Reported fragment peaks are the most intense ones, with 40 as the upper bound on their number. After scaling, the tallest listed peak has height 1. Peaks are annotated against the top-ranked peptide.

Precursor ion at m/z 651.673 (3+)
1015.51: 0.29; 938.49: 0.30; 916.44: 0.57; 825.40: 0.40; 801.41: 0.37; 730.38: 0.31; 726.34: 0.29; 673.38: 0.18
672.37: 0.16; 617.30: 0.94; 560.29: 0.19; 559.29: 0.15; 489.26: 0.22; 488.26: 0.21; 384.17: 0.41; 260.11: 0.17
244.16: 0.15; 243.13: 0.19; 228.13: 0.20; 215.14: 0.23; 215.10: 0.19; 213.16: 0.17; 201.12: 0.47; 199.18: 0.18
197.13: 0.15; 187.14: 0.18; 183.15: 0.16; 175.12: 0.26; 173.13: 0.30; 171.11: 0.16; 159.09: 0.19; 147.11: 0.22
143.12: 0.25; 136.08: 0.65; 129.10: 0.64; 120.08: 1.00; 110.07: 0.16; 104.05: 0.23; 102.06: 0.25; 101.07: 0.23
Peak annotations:
- 175.12: y1
- 617.30: y6
- 730.38: y7
- 801.41: y8
- 916.44: y9
- 1015.51: y10
- 726.34: b7
- 825.40: b8
- 938.49: b9
- 101.07: Q immonium
- 102.06: E immonium
Rank 1: TGENPVQVLVDAISNSGPR
Certainty: 90%
Other contenders: n/a
Modifications: none | Formula: C82H137N25O30 | Share of listed intensity explained: 35% | Backbone bonds with an ion: 8 of 18 | Specificity: one end was not made by the enzyme

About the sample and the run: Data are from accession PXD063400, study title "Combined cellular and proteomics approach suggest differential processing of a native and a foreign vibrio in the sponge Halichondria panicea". Sample conditions: organism: Halichondria panicea; material: dissociated sponge cells. Digestion protease: trypsin. Acquisition: HCD on Q Exactive Plus.